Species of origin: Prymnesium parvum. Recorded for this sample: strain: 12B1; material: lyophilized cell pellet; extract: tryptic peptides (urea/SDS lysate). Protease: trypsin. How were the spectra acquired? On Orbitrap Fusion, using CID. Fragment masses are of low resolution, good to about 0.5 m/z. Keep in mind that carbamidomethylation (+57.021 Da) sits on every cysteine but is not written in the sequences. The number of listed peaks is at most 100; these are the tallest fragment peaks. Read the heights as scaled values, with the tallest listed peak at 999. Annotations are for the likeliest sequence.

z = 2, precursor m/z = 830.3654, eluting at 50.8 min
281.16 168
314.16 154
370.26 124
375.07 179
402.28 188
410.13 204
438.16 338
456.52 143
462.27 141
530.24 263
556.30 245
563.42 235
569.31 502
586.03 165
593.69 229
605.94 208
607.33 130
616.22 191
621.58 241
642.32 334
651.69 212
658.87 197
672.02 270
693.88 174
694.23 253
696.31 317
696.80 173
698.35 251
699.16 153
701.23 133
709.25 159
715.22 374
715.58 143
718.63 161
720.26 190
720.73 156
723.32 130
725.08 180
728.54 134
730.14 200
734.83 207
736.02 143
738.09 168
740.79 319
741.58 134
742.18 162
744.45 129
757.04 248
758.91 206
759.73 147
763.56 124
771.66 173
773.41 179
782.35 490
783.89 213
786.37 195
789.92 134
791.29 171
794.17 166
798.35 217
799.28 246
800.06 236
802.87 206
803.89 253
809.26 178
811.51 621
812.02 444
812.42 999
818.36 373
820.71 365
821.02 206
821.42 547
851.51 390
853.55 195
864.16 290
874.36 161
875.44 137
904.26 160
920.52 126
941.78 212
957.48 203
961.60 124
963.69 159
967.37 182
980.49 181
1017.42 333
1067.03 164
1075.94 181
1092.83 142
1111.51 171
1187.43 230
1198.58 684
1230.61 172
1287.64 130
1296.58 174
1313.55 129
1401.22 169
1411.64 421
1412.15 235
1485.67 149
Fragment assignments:
402.28: y(4)
530.24: y(6)
851.51: y(9)
980.49: y(10)
1111.51: y(11)
556.30: y(11)++
1198.58: y(12)
1411.64: y(15)
462.27: b(5)
809.26: b(8)
1187.43: b(12)
791.29: b(8)-H2O
821.42: precursor-H2O++
Peptide: TM(ox)GGVSMEYSAGAGPTK
Chance of being right: 0.90
Modifications: oxidation on M2
Elemental formula: C68H110N18O26S2
Mass error: -7.1 ppm
Intensity explained: 17%
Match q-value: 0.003
Taxon: Prymnesium parvum